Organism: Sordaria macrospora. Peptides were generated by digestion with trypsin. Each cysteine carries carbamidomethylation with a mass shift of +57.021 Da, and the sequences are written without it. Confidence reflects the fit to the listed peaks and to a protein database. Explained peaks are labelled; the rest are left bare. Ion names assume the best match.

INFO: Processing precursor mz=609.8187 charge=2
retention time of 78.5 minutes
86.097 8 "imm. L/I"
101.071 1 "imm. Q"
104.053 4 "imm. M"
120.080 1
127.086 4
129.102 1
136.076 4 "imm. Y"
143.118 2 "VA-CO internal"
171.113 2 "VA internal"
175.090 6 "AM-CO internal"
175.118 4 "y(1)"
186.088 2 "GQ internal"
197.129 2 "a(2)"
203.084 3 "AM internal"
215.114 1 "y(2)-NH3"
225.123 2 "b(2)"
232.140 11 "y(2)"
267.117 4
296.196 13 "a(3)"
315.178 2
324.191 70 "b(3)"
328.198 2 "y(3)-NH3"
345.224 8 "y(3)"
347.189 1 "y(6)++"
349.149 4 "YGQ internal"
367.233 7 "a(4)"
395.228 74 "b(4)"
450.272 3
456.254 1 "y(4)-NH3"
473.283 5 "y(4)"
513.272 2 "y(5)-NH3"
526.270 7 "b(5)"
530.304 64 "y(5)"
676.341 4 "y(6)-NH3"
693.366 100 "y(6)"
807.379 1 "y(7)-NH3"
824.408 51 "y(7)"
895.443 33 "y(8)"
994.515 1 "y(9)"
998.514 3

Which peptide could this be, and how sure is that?
(pyro)-QLVAMYGQLGR
Assignment confidence: 99%

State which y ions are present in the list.
y1, y2, y3, y4, y5, y6, y7, y8 and y9.

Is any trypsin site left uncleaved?
No, none.

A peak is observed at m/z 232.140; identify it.
m/z 232.140 is y(2): the last 2 residues (GR), charge 1+.